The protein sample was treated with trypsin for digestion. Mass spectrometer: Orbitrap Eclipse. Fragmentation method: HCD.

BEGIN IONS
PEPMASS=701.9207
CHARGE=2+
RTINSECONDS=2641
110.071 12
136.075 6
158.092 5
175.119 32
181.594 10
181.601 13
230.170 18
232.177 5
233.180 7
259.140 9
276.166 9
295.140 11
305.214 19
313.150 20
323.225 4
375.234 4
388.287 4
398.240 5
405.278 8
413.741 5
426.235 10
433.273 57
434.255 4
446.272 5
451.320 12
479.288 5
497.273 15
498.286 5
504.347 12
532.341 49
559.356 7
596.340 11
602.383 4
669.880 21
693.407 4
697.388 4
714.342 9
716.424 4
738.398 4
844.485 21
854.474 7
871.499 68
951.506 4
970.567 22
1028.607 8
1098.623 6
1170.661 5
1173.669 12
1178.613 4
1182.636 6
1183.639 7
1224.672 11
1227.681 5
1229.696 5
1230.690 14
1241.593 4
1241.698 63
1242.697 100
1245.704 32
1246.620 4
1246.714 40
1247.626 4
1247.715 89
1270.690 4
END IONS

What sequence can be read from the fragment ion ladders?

The precursor m/z of 701.9207 at charge 2+ translates to a neutral mass of 1401.827 Da.

With water plus a proton (19.018) as the starting point, the y ladder from the C-terminus reads:
y1 175.119: +156.101 = R
y2 276.166: +101.047 = T
y3 375.234: +99.068 = V
y4 446.272: +71.038 = A
y5 559.356: +113.084 = L/I
y? 871.499: +312.143 = a gap, left open
y? 970.567: +99.068 = V
Remaining mass between the last y ion and MH+: 432.27 = Q with the terminal +304.21

Series: b; read from: N-terminus; start: a proton (1.007):
b1 433.273: +432.266 = Q with the terminal +304.21
b2 532.341: +99.068 = V
b4 716.424: +184.083 = a gap (could be P + S, in either order)
b5 844.485: +128.061 = Q
b7 1028.607: +184.122 = a gap (could be A + L/I, in either order)
Going from the last b ion to the whole peptide (MH+ minus water): 356.22 = a gap, left open

Together the steps give [TMTpro]-QV<184.083>QLAVTR, with each open stretch written as its mass. L is written for L/I.

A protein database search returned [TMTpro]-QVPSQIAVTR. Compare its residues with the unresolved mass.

Gap 184.083 -> PS (184.085)
Peptide mass: 1401.826 Da (calculated).

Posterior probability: 99%
Peak identities: 158.092 is y1-NH3+, 175.119 is y1+, 259.140 is y2-NH3+, 276.166 is y2+, 295.140 is int. PSQ-H2O, 305.214 is intact tag, 313.150 is int. PSQ, 375.234 is y3+, 405.278 is a1+, 426.235 is int. PSQI, 433.273 is b1+, 446.272 is y4+, 497.273 is int. PSQIA, 504.347 is a2+, 532.341 is b2+, 559.356 is y5+, 596.340 is int. PSQIAV, 693.407 is precursor-NH3++, 716.424 is b4+, 844.485 is b5+, 854.474 is y8-NH3+, 871.499 is y8+, 970.567 is y9+, 1028.607 is b7+